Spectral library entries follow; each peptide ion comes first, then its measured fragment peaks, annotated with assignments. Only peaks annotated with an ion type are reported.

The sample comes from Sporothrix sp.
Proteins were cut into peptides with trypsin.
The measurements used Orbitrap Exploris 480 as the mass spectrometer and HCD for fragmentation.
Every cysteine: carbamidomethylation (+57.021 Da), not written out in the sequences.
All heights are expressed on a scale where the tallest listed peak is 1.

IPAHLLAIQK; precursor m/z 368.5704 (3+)
129.102   1.000 y1-H2O+
130.087   0.451 y1-NH3+
147.113   0.662 y1+
257.162   0.302 y2-H2O+
258.145   0.528 y2-NH3+
275.171   0.332 y2+
298.214   0.182 int(LLA)
306.157   0.612 int(PAH)
388.257   0.243 y3+
391.247   0.113 a4+
403.250   0.102 y7-NH3++
411.764   0.772 y7++
419.240   0.496 b4+
435.273   0.316 int(AHLL)
447.282   0.277 y8++
459.292   0.400 y4+
495.809   0.315 y9++
504.333   0.102 a5+
532.324   0.366 b5+
572.375   0.395 y5+
603.362   0.973 int(PAHLLA)
685.464   0.523 y6+
716.445   0.254 b7+
822.519   0.252 y7+
893.566   0.106 y8+
Confidence: 0.99

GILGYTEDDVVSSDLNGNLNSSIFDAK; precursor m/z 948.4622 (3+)
120.081   0.619 Imm-F
129.102   0.422 y1-H2O+
130.086   0.201 y1-NH3+
136.076   1.000 Imm-Y
143.118   0.481 a2+
147.113   0.409 y1+
171.113   0.459 b2+
200.139   0.206 y2-H2O+
201.123   0.376 y2-NH3+
218.150   0.421 y2+
290.100   0.206 int(SSD)
333.177   0.270 y3+
480.249   0.561 y4+
593.326   0.224 y5+
680.362   0.230 y6+
767.393   0.362 y7+
881.438   0.725 y8+
994.519   0.345 y9+
1045.493   0.222 b10-H2O+
1063.493   0.292 b10+
1162.554   0.223 b11+
1165.588   0.405 y11+
Confidence: 0.99